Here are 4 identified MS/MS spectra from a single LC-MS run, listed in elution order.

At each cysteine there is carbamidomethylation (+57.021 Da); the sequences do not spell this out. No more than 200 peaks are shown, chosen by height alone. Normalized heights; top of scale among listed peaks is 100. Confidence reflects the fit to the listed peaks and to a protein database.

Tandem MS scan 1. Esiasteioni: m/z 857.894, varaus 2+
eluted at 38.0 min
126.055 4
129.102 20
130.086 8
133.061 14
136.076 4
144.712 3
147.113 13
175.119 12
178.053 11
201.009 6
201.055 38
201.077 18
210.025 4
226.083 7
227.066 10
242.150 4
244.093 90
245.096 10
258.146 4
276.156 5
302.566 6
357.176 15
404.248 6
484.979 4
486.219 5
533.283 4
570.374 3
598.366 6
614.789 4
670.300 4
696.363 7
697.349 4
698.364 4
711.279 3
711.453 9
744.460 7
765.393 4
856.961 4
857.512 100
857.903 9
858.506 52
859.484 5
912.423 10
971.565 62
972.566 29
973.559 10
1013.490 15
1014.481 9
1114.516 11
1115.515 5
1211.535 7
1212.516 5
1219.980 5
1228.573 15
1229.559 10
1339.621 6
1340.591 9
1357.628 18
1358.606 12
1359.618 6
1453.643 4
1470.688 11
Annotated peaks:
* 147.113 = y1 +K
* 276.156 = y2 +E
* 404.248 = y3 +K
* 533.283 = y4 +E
* 696.363 = y5 +Y
* 912.423 = y7 +SE
* 1013.490 = y8 +T
* 1114.516 = y9 +T
* 1228.573 = y10 +N
* 614.789 = y10++
* 1357.628 = y11 +E
* 1470.688 = y12 +I
* 244.093 = b2 +DQ
* 357.176 = b3 +I
* 486.219 = b4 +E
* 129.102 = y1-H2O
* 130.086 = y1-NH3
* 258.146 = y2-H2O
* 1211.535 = y10-NH3
* 1339.621 = y11-H2O
* 1340.591 = y11-NH3
* 670.300 = y11-H2O++
* 1453.643 = y12-NH3
* 226.083 = b2-H2O
* 227.066 = b2-NH3
* 242.150 = int. QI
* 136.076 = Imm-Y
* 245.096 = b2 M+1
* 1115.515 = y9 M+1
Leading candidate: DQIENTTSEYEKEK as its M+1 isotope [almost certain]
Formula: C71H112N18O31; Calculated mass: 1712.7741 Da; Backbone bonds with an ion: 11 of 13; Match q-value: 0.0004; Precursor neutral mass: 1713.773 Da (M+1 peak)

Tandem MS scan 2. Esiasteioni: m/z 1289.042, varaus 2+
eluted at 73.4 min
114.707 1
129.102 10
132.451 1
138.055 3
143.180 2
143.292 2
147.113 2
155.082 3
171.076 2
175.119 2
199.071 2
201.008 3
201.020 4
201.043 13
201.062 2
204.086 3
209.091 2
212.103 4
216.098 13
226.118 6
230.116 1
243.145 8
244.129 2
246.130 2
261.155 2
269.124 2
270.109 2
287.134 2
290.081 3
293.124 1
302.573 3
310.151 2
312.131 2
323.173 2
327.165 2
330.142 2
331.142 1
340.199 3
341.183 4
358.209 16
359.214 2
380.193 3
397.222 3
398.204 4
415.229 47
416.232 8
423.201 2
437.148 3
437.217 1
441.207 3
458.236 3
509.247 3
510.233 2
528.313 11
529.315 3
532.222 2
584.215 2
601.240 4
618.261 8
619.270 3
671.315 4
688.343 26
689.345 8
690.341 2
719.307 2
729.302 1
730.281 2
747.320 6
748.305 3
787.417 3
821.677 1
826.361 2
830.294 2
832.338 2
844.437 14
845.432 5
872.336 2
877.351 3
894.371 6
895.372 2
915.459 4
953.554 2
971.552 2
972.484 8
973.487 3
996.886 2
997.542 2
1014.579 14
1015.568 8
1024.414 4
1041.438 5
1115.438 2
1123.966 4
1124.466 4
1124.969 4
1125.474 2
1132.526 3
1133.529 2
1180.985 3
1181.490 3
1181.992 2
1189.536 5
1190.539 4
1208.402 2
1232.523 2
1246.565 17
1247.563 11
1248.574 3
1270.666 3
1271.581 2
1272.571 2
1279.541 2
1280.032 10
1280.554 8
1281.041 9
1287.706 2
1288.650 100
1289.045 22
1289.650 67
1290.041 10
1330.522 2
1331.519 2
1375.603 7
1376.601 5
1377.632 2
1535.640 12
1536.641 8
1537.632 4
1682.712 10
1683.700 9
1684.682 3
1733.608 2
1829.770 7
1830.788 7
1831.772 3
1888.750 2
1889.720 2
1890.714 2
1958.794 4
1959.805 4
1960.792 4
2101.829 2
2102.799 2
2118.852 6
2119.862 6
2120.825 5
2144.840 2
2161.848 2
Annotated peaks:
* 147.113 = y1 +K
* 261.155 = y2 +N
* 358.209 = y3 +P
* 415.229 = y4 +G
* 528.313 = y5 +I
* 688.343 = y6 +C
* 787.417 = y7 +V
* 844.437 = y8 +G
* 915.459 = y9 +A
* 972.484 = y10 +G
* 1132.526 = y11 +C
* 1189.536 = y12 +G
* 1246.565 = y13 +G
* 1375.603 = y14 +E
* 1535.640 = y15 +C
* 1682.712 = y16 +F
* 1829.770 = y17 +F
* 1958.794 = y18 +E
* 2118.852 = y19 +C
* 1123.966 = y20++ +K
* 1180.985 = y21++ +N
* 216.098 = b2 +NT
* 330.142 = b3 +N
* 458.236 = b4 +K
* 618.261 = b5 +C
* 747.320 = b6 +E
* 894.371 = b7 +F
* 1041.438 = b8 +F
* 1330.522 = b10 +CE
* 1888.750 = b17
* 2161.848 = b19 +CI
* 129.102 = y1-H2O
* 243.145 = y2-H2O
* 244.129 = y2-NH3
* 340.199 = y3-H2O
* 341.183 = y3-NH3
* 397.222 = y4-H2O
* 398.204 = y4-NH3
* 671.315 = y6-NH3
* 2101.829 = y19-NH3
* 199.071 = b2-NH3
* 312.131 = b3-H2O
* 441.207 = b4-NH3
* 601.240 = b5-NH3
* 729.302 = b6-H2O
* 730.281 = b6-NH3
* 877.351 = b7-NH3
* 1024.414 = b8-NH3
* 2144.840 = b19-NH3
* 1279.541 = precursor-H2O++
* 1280.032 = precursor-NH3++
* 155.082 = int. GP
* 212.103 = int. PN
* 269.124 = int. GPN
* 290.081 = int. CE
* 331.142 = int. CIG
* 437.148 = int. CEF
* 584.215 = int. CEFF
* 359.214 = y3 M+1
* 416.232 = y4 M+1
* 529.315 = y5 M+1
* 619.270 = b5 M+1
* 689.345 = y6 M+1
* 895.372 = b7 M+1
* 973.487 = y10 M+1
* 1124.466 = y20++ M+1
* 1124.969 = y20++ M+2
* 1125.474 = y20++ M+3
* 1133.529 = y11 M+1
* 1181.490 = y21++ M+1
* 1181.992 = y21++ M+2
* 1190.539 = y12 M+1
* 1247.563 = y13 M+1
* 1248.574 = y13 M+2
* 1331.519 = b10 M+1
* 1376.601 = y14 M+1
* 1536.641 = y15 M+1
* 1537.632 = y15 M+2
* 1830.788 = y17 M+1
* 1959.805 = y18 M+1
* 1960.792 = y18 M+2
* 2119.862 = y19 M+1
Leading candidate: NTNKCEFFCEGGCGAGVCIGPNK as its M+1 isotope [almost certain]
Formula: C105H162N32O36S4; Calculated mass: 2575.0712 Da; Backbone bonds with an ion: 21 of 22; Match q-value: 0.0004; Precursor neutral mass: 2576.069 Da (M+1 peak)

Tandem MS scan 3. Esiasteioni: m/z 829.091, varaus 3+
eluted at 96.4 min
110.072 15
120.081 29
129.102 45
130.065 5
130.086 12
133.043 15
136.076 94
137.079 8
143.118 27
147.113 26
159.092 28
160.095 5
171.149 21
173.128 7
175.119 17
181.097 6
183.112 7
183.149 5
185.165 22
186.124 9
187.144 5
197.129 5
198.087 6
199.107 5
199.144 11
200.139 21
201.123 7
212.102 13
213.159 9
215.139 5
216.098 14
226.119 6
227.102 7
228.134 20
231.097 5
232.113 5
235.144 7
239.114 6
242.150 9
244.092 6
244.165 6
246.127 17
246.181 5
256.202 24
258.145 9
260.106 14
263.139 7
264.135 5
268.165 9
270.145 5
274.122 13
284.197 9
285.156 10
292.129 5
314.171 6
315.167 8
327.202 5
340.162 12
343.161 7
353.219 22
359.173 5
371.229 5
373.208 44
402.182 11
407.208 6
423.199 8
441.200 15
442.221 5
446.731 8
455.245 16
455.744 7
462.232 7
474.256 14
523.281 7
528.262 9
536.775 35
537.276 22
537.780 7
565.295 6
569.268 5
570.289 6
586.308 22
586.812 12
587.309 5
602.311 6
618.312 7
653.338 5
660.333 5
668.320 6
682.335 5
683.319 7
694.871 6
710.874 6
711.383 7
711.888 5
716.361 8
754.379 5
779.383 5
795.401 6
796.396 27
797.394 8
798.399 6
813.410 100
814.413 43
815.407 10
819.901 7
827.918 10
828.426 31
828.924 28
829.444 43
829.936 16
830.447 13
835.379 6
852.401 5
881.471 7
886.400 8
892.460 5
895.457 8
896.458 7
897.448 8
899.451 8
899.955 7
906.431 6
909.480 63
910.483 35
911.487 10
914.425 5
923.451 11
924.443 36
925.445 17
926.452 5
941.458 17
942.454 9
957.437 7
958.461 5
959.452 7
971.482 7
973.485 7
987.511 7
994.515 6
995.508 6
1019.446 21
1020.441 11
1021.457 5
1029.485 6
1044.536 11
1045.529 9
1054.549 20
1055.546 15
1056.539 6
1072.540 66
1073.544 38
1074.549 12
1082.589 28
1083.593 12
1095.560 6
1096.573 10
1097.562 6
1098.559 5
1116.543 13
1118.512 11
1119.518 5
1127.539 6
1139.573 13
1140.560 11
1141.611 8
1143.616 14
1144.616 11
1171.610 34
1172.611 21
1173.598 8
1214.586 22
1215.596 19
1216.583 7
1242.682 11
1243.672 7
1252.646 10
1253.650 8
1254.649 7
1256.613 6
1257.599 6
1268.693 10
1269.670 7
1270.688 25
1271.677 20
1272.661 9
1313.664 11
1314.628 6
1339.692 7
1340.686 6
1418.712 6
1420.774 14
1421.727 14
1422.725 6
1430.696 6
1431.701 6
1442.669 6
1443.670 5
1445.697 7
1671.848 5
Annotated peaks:
* 147.113 = y1 +K
* 373.208 = y3 +PE
* 474.256 = y4 +T
* 602.311 = y5 +Q
* 716.361 = y6 +N
* 813.410 = y7 +P
* 407.208 = y7++
* 941.458 = y8 +Q
* 1054.549 = y9 +I
* 1214.586 = y10 +C
* 1313.664 = y11 +V
* 683.319 = b6
* 796.396 = b7 +L
* 909.480 = b8 +L
* 455.245 = b8++
* 1072.540 = b9 +Y
* 536.775 = b9++
* 1171.610 = b10 +V
* 586.308 = b10++
* 1270.688 = b11 +V
* 1430.696 = b12 +C
* 1671.848 = b14 +IQ
* 129.102 = y1-H2O
* 130.086 = y1-NH3
* 258.145 = y2-H2O
* 795.401 = y7-H2O
* 923.451 = y8-H2O
* 924.443 = y8-NH3
* 462.232 = y8-H2O++
* 892.460 = b8-NH3
* 446.731 = b8-NH3++
* 528.262 = b9-NH3++
* 1143.616 = a10
* 1242.682 = a11
* 171.149 = int. VV-CO
* 181.097 = int. TP-H2O
* 199.107 = int. TP
* 199.144 = int. VV
* 212.102 = int. PN
* 226.119 = int. QP
* 227.102 = int. PE
* 232.113 = int. VC-CO
* 235.144 = int. YV-CO
* 242.150 = int. IQ
* 246.127 = int. CI-CO
* 260.106 = int. VC
* 263.139 = int. YV
* 274.122 = int. CI
* 340.162 = int. QPN
* 359.173 = int. VVC
* 402.182 = int. CIQ
* 133.043 = Imm-C(cam)
* 136.076 = Imm-Y
* 137.079 = Imm-Y M+1
* 455.744 = b8++ M+1
* 537.276 = b9++ M+1
* 537.780 = b9++ M+2
* 586.812 = b10++ M+1
* 587.309 = b10++ M+2
* 797.394 = b7 M+1
* 798.399 = b7 M+2
* 814.413 = y7 M+1
* 910.483 = b8 M+1
* 911.487 = b8 M+2
* 925.445 = y8-NH3 M+1
* 926.452 = y8-NH3 M+2
* 942.454 = y8 M+1
* 1055.546 = y9 M+1
* 1073.544 = b9 M+1
* 1074.549 = b9 M+2
* 1144.616 = a10 M+1
* 1172.611 = b10 M+1
* 1215.596 = y10 M+1
* 1431.701 = b12 M+1
Leading candidate: NGPREELLYVVCIQPNQTPEK as its M+1 isotope [almost certain]
Formula: C108H174N30O35S; Calculated mass: 2483.2479 Da; Backbone bonds with an ion: 14 of 20; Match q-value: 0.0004; Precursor neutral mass: 2484.251 Da (M+1 peak)

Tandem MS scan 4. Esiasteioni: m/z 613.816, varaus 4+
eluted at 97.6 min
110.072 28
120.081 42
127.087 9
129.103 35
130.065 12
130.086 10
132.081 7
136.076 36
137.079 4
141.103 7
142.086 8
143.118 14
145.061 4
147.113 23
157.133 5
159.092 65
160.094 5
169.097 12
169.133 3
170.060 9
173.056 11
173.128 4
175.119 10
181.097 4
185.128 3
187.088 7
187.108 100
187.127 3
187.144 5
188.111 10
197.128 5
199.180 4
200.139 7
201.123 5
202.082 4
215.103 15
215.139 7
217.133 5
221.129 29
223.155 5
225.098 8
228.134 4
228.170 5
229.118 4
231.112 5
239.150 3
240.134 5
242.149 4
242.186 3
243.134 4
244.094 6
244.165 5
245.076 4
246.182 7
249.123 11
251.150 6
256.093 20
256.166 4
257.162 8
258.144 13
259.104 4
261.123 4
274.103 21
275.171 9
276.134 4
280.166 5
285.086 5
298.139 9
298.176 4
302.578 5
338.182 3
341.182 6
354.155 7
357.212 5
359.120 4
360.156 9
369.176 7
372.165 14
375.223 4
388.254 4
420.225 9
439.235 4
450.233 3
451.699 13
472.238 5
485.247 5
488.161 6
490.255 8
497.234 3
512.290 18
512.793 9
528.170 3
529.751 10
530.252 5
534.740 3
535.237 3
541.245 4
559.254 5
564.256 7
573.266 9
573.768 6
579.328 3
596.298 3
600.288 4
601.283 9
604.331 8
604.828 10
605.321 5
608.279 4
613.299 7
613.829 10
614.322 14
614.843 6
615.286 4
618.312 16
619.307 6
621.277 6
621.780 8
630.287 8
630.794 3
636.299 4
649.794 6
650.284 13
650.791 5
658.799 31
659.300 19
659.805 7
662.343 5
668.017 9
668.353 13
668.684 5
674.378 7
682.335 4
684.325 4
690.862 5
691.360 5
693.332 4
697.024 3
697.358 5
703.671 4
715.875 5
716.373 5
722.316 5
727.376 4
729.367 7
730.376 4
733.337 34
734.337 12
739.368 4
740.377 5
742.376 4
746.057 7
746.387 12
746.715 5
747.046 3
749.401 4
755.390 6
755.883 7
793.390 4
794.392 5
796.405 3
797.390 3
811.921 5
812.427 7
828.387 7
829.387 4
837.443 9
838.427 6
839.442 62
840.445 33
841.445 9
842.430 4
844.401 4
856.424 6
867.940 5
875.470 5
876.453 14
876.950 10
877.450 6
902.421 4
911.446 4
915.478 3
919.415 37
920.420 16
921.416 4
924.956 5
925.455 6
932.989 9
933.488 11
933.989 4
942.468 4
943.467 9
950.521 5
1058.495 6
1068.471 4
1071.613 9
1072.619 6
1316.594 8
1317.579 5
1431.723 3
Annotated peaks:
* 147.113 = y1 +K
* 275.171 = y2 +Q
* 388.254 = y3 +I
* 512.290 = y8++
* 690.862 = y11++ +ELD
* 755.390 = y12++ +E
* 811.921 = y13++ +I
* 876.453 = y14++ +E
* 932.989 = y15++ +L
* 668.017 = y16+++ +H
* 697.024 = y17+++ +S
* 746.057 = y18+++ +F
* 215.103 = b2 +DV
* 828.387 = b7
* 600.288 = b10++ +IEE
* 129.103 = y1-H2O
* 130.086 = y1-NH3
* 257.162 = y2-H2O
* 258.144 = y2-NH3
* 369.176 = y6-NH3++
* 746.387 = y12-H2O++
* 867.940 = y14-NH3++
* 187.108 = a2
* 338.182 = int. SHL
* 354.155 = int. FSH-H2O
* 372.165 = int. FSH
* 110.072 = Imm-H
* 120.081 = Imm-F
* 188.111 = a2 M+1
* 512.793 = y8++ M+1
* 668.353 = y16+++ M+1
* 668.684 = y16+++ M+2
* 691.360 = y11++ M+1
* 697.358 = y17+++ M+1
* 812.427 = y13++ M+1
* 829.387 = b7 M+1
* 876.950 = y14++ M+1
* 877.450 = y14++ M+2
* 933.488 = y15++ M+1
* 933.989 = y15++ M+2
Leading candidate: DVFSHLEIEELDLRDNHIQK as its M+2 isotope [highly likely]
Formula: C107H168N30O36; Calculated mass: 2449.2238 Da; Backbone bonds with an ion: 13 of 19; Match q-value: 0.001; Precursor neutral mass: 2451.235 Da (M+2 peak)

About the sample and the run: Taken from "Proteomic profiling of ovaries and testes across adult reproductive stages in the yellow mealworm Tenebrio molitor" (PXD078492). The specimen is from Tenebrio molitor. Experimental condition: material: ovary; time: 1 days post-eclosion. Peptides were produced with trypsin as the protease. Instrument used: Q Exactive HF. Fragmentation used: HCD.